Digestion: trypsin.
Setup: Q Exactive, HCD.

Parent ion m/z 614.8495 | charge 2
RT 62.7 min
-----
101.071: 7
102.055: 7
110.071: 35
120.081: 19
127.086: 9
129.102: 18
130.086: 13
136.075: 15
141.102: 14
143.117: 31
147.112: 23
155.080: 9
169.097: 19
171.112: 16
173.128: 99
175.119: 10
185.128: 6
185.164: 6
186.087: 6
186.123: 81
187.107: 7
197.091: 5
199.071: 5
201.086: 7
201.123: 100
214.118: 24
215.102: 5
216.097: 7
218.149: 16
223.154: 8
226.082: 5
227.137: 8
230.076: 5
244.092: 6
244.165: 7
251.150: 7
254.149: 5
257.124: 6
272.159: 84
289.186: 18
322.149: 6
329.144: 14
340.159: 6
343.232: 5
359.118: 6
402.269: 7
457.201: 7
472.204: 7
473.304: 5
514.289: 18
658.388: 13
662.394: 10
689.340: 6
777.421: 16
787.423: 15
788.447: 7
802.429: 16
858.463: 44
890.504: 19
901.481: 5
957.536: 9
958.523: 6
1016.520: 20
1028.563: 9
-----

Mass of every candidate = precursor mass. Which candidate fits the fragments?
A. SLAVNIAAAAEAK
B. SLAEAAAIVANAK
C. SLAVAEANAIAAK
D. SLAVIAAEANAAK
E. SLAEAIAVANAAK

Candidate C: SLAVAEANAIAAK. The matched b and y ions number 7 for A, 6 for B, 12 for C, 8 for D and 7 for E.

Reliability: 0.99
Fragment ions:
imm. E 102.055
y1-H2O 129.102
y1-NH3 130.086
int AV-CO 143.117
y1 147.112
int AV 171.112
a2 173.128
int LA 185.128
int AN 186.087
int AE 201.086
b2 201.123
y2 218.149
a3 244.165
b3-H2O 254.149
int ANA 257.124
b3 272.159
y3 289.186
y4 402.269
y5 473.304
y7 658.388
y8 787.423
y9 858.463
y10 957.536
y11 1028.563